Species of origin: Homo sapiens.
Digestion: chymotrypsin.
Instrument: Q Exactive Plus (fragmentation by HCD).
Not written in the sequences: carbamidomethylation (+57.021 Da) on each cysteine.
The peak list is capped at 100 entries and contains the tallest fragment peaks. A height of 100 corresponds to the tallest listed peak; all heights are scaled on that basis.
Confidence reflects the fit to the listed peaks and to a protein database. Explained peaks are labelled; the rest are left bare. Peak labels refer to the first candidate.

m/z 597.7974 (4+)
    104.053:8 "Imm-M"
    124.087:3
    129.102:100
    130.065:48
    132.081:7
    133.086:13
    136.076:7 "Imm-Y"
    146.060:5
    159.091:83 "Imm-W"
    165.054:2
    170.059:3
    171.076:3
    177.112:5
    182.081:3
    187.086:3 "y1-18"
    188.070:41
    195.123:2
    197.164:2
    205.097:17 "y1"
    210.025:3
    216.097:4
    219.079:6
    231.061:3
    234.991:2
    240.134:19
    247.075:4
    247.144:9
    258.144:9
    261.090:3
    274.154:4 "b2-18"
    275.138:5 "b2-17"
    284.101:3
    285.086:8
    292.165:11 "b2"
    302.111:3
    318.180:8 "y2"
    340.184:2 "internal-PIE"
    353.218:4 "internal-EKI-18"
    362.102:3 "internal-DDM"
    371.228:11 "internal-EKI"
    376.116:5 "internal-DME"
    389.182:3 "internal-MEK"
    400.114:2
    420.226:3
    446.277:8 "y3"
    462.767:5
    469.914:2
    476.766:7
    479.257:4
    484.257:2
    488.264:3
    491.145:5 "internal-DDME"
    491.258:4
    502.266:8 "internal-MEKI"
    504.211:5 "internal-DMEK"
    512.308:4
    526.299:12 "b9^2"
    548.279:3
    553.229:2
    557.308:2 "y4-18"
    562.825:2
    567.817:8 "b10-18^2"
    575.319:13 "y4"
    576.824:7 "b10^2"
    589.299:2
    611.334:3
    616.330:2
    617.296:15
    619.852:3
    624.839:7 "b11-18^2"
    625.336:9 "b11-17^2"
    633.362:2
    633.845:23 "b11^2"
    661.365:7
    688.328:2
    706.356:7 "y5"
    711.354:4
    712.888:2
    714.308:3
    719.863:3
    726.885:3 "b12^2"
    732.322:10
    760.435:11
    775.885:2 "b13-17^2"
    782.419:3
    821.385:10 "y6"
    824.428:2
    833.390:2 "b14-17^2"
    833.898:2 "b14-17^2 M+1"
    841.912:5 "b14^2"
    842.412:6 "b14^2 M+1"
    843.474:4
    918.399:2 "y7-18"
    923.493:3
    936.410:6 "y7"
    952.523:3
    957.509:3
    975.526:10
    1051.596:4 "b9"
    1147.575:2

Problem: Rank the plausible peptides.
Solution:
1. KYPIEHGIITNWDDMEKIW 99%

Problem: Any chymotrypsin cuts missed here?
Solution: missed=1; after W12.